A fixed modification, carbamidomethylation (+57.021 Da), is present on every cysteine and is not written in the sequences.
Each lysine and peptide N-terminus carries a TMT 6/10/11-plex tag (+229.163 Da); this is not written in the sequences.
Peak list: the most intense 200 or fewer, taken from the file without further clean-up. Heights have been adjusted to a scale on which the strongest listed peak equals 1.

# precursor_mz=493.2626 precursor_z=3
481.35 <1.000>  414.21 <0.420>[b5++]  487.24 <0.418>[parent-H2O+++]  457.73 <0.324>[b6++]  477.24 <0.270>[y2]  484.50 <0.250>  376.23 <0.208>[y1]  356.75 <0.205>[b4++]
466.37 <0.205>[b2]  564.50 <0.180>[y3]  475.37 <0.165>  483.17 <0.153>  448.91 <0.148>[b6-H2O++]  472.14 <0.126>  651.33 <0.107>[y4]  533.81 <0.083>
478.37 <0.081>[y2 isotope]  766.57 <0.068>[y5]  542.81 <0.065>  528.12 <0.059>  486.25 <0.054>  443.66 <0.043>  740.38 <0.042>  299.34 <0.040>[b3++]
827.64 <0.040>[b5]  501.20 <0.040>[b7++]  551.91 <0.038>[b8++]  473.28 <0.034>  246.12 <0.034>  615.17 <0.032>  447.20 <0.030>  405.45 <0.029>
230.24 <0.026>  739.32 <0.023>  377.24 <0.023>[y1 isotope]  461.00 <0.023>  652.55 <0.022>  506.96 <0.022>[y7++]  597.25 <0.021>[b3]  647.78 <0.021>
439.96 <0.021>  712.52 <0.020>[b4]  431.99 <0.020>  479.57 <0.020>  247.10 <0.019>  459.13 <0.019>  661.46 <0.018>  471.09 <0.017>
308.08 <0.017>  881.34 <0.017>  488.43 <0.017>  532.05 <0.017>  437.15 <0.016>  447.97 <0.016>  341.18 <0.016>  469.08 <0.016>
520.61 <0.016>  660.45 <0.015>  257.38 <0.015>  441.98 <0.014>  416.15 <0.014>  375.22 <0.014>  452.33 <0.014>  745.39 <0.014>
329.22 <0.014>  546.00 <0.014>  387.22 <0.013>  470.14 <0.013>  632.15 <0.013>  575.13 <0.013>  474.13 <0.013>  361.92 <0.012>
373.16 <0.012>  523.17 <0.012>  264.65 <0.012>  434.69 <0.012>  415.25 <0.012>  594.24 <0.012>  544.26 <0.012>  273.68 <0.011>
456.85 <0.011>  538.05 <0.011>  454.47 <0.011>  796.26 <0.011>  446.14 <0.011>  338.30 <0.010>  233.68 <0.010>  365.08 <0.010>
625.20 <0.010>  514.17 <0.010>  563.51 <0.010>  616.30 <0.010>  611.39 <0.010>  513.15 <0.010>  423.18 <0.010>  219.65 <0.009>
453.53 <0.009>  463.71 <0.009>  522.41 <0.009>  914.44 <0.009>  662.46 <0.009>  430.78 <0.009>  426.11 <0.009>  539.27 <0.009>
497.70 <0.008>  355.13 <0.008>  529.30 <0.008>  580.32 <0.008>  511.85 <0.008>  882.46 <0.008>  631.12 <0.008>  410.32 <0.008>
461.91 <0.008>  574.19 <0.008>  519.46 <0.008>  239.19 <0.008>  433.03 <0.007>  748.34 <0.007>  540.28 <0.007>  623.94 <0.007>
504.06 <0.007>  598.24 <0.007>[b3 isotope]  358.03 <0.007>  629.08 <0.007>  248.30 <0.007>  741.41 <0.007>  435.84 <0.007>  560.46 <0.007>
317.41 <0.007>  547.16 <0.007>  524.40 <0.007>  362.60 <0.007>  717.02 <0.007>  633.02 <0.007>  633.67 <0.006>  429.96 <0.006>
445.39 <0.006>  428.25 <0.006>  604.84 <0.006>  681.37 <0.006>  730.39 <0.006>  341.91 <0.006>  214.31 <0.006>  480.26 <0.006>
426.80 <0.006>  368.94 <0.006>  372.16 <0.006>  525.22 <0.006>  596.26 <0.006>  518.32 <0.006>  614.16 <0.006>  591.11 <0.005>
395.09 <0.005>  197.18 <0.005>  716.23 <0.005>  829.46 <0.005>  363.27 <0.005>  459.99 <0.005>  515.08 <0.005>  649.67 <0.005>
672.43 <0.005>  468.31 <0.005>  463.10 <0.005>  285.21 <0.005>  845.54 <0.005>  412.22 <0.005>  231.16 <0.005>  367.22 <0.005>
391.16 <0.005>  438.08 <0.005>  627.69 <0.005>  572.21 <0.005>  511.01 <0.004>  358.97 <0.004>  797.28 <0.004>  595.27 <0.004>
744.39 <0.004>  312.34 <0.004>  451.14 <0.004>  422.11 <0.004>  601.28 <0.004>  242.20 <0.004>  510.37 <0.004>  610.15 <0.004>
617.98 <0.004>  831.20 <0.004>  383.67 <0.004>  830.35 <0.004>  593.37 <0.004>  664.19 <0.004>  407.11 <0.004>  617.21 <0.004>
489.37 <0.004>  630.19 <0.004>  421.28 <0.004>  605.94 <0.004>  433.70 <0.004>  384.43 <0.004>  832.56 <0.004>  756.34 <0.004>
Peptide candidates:
- VHMDDSSTK (0.99)
Precursor mass error: +0.8 ppm | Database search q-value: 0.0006 | Source protein: Amyloid beta A4 precursor protein-binding family B member 1-interacting protein (Apbb1ip, Q8R5A3) | Residues: 185-193 | Measured neutral mass: 1476.766 Da

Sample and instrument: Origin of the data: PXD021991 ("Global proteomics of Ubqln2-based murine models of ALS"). Organisms in this study: Homo sapiens and Mus musculus. Conditions of this sample: material: hippocampus; tmt channels: Ubqln2 knockout and wild type littermates mixed; method: TMT10-plex SPS-MS3, Orbitrap Fusion; fraction: 2. Proteolysis: trypsin. Ions fragmented via CID. Low-resolution MS/MS; allow 0.5 m/z on fragment masses.